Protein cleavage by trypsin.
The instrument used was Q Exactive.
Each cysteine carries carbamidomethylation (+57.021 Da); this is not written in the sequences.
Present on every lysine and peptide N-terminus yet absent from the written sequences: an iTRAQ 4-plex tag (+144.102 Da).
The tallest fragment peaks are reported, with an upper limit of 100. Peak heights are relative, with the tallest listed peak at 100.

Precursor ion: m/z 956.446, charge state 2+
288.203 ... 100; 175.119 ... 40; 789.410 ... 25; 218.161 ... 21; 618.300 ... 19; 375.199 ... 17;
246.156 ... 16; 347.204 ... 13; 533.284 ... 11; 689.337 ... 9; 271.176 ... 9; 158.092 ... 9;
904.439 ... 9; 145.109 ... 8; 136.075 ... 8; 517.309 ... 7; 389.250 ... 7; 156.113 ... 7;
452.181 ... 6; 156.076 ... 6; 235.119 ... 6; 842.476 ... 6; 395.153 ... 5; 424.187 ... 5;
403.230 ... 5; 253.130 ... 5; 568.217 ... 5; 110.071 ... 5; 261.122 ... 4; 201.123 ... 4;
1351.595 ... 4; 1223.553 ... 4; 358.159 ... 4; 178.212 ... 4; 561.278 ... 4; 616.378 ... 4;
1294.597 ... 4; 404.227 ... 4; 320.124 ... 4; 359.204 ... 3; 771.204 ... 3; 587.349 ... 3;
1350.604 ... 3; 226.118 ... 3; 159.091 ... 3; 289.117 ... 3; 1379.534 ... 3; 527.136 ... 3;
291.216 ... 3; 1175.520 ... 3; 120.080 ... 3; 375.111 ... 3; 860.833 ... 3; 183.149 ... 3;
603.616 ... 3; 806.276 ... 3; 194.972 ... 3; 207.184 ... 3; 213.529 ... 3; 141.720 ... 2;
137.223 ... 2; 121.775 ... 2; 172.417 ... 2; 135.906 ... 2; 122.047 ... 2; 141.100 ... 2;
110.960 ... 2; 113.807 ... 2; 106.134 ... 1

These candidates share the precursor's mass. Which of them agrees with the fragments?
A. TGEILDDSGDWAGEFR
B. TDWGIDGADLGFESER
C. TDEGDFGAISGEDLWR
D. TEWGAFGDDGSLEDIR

It's D: TEWGAFGDDGSLEDIR. For the b and y ions, the match counts are 2 for A, 2 for B, 2 for C and 12 for D.

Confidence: confident
Ion assignments:
175.119 → y1
288.203 → y2
403.230 → y3
789.410 → y7
904.439 → y8
1223.553 → y11
1294.597 → y12
246.156 → b1
375.199 → b2
561.278 → b3
618.300 → b4
689.337 → b5
158.092 → y1-NH3
271.176 → y2-NH3
218.161 → a1
347.204 → a2
533.284 → a3
201.123 → int SL
320.124 → int FGD
358.159 → int LED
120.080 → F immonium
159.091 → W immonium
145.109 → intact tag